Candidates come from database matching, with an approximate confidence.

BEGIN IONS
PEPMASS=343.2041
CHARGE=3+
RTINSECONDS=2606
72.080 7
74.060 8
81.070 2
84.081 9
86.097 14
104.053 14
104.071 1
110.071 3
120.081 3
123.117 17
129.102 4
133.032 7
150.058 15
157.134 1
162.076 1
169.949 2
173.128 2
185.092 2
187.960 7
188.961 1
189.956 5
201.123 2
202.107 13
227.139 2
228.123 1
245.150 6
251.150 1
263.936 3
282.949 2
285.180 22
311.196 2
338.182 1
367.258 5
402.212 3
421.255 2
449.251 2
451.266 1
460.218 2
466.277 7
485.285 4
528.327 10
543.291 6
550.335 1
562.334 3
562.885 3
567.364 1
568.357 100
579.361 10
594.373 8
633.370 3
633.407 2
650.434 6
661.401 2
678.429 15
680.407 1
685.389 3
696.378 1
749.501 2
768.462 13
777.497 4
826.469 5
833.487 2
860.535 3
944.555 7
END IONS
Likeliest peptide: KSIHIVVTM [0.99]
Modified residues: none | Intensity explained: 29% | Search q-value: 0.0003 | From protein: Signaling lymphocytic activation molecule (SLAMF1, Q13291) | Protein's organism: Homo sapiens | Observed mass: 1026.590 Da | Residues the ladder does not order: K1-H4
Peak annotations: y(1) (150.06), b(4) (466.28), b(5) (579.36), b(6) (678.43), b(7) (777.50), b(6)-NH3 (661.40), b(8)-H2O (860.54), a(6) (650.43), a(7) (749.50), SIH internal (338.18), SIHI internal (451.27), V immonium (72.08), T immonium (74.06), K-NH3 immonium (84.08), L/I immonium (86.10), M immonium (104.05), H immonium (110.07)

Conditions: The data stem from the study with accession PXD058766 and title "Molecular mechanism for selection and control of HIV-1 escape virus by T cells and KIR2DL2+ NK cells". The study covers Homo sapiens and Human immunodeficiency virus 1. Conditions of this sample: strain: CD4.221-C*12:02; material: B lymphoblastoid cells; treatment: HIV-1 NL4-3 PolV472A infection; genotype: virus Pol V472A mutant; time: 3 days post infection; extract: HLA class I peptides (W6/32 immunoprecipitation); fraction: even fraction pool. The peptides under study were measured in the absence of a protease digestion step. Which instrument? Q Exactive HF.